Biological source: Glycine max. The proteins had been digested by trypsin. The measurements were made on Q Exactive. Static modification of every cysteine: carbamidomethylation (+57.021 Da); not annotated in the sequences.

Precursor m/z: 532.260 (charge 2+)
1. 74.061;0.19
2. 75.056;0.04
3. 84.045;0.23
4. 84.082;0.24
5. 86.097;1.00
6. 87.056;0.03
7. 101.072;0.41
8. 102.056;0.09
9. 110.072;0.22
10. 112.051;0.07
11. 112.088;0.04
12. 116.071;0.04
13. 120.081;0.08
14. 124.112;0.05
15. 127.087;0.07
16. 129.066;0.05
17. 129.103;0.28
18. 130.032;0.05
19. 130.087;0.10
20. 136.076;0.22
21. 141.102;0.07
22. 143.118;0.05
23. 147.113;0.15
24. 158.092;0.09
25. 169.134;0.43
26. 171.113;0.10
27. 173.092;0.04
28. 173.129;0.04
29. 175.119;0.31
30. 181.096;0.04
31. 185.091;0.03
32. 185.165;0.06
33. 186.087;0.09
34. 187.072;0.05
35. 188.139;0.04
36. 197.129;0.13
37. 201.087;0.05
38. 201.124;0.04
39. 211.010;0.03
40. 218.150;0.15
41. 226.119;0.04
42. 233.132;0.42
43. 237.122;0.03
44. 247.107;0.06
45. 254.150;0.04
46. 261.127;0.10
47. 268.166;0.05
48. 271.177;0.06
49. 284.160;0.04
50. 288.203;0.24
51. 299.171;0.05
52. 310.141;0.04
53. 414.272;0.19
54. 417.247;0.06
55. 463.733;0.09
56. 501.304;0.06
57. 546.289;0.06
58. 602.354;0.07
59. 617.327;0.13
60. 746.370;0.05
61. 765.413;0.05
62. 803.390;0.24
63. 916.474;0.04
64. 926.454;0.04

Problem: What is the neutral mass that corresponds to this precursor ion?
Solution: Evaluating 2 × (m/z − 1.00728) gives 1062.505 Da.

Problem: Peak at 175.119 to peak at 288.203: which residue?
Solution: The observed gap, 113.084, agrees with the residue mass of leucine or isoleucine (L/I), 113.084.

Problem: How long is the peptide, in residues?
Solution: The peptide is 9 residues long.

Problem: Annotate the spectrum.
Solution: 175.119 [y1+ +R] | 288.203 [y2+ +I] | 417.247 [y3+ +E] | 546.289 [y4+ +E] | 617.327 [y5+ +A] | 746.370 [y6+ +E] | 803.390 [y7+ +G] | 916.474 [y8+ +L] | 261.127 [b2+ +M[+15.9949]L] | 158.092 [y1-NH3+] | 271.177 [y2-NH3+] | 197.129 [b2-CH4SO+] | 254.150 [b3-CH4SO+] | 233.132 [a2+] | 84.045 [immonium E-H2O] | 86.097 [immonium L/I] | 102.056 [immonium E] | 112.088 [immonium R-NH3]

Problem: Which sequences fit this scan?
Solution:
1. M[+15.9949]LGEAEEIR	confident, 99%

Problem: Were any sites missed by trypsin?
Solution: Missed sites: 0.

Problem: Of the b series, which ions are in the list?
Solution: b2.